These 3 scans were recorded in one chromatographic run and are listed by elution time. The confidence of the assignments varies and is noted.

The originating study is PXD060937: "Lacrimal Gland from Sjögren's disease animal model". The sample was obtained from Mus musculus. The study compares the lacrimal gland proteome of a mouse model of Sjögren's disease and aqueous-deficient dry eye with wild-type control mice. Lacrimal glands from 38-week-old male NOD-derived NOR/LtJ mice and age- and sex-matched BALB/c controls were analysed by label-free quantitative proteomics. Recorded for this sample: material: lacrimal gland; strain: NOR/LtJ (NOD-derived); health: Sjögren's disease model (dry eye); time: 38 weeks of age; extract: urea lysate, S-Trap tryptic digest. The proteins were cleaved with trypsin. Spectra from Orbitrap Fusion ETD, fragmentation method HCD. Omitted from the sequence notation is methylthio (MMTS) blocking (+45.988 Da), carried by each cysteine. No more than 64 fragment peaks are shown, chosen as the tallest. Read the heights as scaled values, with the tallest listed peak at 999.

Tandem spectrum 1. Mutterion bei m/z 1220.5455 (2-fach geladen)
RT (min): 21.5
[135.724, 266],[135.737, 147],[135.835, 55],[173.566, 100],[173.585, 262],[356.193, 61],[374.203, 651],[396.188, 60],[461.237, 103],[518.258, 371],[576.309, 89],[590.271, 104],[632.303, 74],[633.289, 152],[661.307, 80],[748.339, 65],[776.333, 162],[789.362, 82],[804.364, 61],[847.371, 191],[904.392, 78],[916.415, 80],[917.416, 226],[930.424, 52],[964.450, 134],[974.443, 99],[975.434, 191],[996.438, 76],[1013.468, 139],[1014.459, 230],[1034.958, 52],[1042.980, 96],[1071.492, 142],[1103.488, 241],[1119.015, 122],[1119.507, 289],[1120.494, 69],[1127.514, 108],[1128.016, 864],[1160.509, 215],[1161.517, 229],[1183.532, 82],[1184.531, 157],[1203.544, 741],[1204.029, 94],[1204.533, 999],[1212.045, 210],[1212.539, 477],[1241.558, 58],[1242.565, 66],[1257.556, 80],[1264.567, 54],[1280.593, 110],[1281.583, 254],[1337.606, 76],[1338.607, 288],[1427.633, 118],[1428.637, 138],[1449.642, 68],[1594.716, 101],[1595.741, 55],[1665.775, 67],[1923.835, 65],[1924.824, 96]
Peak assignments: 374.20 = y(4) | 461.24 = y(5) +S | 518.26 = y(6) +G | 632.30 = y(7) +N | 916.42 = y(10) +P(ox)GN | 1013.47 = y(11) +P | 1183.53 = y(13) +P(ox)G | 1280.59 = y(14) +P | 1337.61 = y(15) +G | 1127.51 = y(25) 2+ | 776.33 = b(8) | 847.37 = b(9) +A | 904.39 = b(10) +G | 975.43 = b(11) +A | 1103.49 = b(12) +Q | 1160.51 = b(13) +G | 1257.56 = b(14) +P | 1427.63 = b(16) +P(ox)G | 356.19 = y(4)-H2O | 996.44 = y(11)-NH3 | 1119.02 = y(25)-NH3 2+ | 748.34 = a(8) | 1212.05 = precursor-NH3 2+ | 396.19 = int(P(ox)GPQ) | 590.27 = int(P(ox)GPQGH) | 1119.51 = y(25)-NH3 2+ isotope | 1161.52 = b(13) isotope | 1212.54 = precursor-NH3 2+ isotope | 1428.64 = b(16) isotope
Rank 1: GEP(ox)GPQGHAGAQGPP(ox)GPP(ox)GNNGSP(ox)GGK (leaning, 65%)

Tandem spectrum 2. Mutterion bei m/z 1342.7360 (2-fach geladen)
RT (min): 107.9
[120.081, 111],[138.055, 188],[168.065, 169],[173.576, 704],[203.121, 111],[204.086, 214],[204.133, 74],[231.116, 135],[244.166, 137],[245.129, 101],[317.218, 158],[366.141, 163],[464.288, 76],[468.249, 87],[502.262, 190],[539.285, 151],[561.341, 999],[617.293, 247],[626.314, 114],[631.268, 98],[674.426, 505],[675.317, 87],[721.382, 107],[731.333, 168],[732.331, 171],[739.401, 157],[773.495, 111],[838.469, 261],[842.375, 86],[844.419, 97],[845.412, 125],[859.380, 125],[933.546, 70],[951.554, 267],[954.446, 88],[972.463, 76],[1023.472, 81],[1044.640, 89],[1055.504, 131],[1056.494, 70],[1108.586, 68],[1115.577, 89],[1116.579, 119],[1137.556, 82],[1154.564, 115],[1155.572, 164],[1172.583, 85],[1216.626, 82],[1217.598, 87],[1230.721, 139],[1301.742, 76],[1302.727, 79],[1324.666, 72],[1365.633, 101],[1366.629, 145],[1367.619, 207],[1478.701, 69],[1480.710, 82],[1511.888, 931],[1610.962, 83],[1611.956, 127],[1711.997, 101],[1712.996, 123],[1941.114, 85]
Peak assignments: 204.13 = y(2) +GK | 317.22 = y(3) +I | 464.29 = y(4) +F | 561.34 = y(5) +P | 674.43 = y(6) +L | 773.50 = y(7) +V | 1044.64 = y(10) +ASL | 1230.72 = y(12) +GE | 1301.74 = y(13) +A | 1511.89 = y(15) +PL | 1610.96 = y(16) +V | 1712.00 = y(17) +T | 631.27 = b(7) | 859.38 = b(9) +ID | 972.46 = b(10) +L | 1172.58 = b(12) +TV | 954.45 = b(10)-H2O | 1055.50 = b(11)-H2O | 1056.49 = b(11)-NH3 | 1154.56 = b(12)-H2O | 245.13 = int(PF) | 468.25 = int(PLAGE) | 539.29 = int(PLAGEA) | 120.08 = F immonium | 1155.57 = b(12)-H2O isotope | 1611.96 = y(16) isotope | 1713.00 = y(17) isotope
Rank 1: LSSNGN(deam)GIDLTVPLAGEASLVLPFIGK with an M+1 precursor (tentative, 45%); else LSSN(deam)GNGIDLTVPLAGEASLVLPFIGK with an M+1 precursor (tentative, 45%)

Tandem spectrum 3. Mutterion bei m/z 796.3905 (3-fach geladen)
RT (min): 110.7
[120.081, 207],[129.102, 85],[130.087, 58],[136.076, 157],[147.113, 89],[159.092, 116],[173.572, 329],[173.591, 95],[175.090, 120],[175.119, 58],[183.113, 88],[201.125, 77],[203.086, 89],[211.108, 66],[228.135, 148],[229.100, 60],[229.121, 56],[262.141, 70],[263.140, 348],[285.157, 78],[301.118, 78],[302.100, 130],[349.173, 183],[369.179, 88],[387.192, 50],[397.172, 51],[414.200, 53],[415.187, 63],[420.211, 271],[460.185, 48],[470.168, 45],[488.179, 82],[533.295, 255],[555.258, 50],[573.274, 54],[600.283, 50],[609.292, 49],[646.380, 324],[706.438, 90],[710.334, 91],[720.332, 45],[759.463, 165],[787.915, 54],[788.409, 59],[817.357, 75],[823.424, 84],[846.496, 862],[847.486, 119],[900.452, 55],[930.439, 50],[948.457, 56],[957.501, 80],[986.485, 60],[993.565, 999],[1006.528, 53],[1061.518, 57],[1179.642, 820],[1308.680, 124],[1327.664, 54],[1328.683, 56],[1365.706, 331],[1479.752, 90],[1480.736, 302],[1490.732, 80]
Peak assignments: 147.11 = y(1) +K | 183.11 = y(3) 2+ +FA | 609.29 = y(5) +DE | 710.33 = y(6) +T | 823.42 = y(7) +L | 986.49 = y(8) +Y | 1327.66 = y(11) +LEV | 1490.73 = y(12) +Y | 203.09 = b(2) +MA | 129.10 = y(1)-H2O | 130.09 = y(1)-NH3 | 201.13 = y(2)-NH3 | 175.09 = a(2) | 120.08 = F immonium | 136.08 = Y immonium
Rank 1: MAISDELHYLEVYLTDEFAK (fairly confident, 90%)
Error: +3.9 ppm
Share of listed intensity explained: 15%
Bonds covered: 9 of 19
Cleavage: one end was not made by the enzyme